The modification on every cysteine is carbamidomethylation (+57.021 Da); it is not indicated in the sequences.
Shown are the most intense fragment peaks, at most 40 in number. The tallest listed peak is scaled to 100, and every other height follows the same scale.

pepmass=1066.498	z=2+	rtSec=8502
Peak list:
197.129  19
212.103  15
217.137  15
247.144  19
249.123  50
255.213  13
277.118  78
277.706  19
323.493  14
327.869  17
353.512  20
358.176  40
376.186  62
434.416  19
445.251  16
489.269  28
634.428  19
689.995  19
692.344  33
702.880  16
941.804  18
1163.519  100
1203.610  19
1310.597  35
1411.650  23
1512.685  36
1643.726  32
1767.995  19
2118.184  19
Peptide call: EFVLMTTFPNMELTDESK
ID confidence: 90%
PTMs: none
Formula: C94H146N20O32S2
Intensity explained: 66%
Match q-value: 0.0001
Neutral mass: 2130.981 Da
Residues whose order the peaks leave open: E1-F2, P9-E12, L13-K18
Peak labels: internal PN at 212.103, internal FV at 247.144, a(2) at 249.123, b(2) at 277.118, b(3)-H2O at 358.176, b(3) at 376.186, b(4) at 489.269, y(6) at 692.344, y(10) at 1163.519, y(11) at 1310.597, y(12) at 1411.650, y(13) at 1512.685, y(14) at 1643.726

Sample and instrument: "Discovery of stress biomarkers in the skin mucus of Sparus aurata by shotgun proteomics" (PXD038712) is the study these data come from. Species sampled: Sparus aurata. Conditions of this sample: material: skin mucus; treatment: hypoxia. Cleavage enzyme: trypsin. MS/MS acquired on Q Exactive.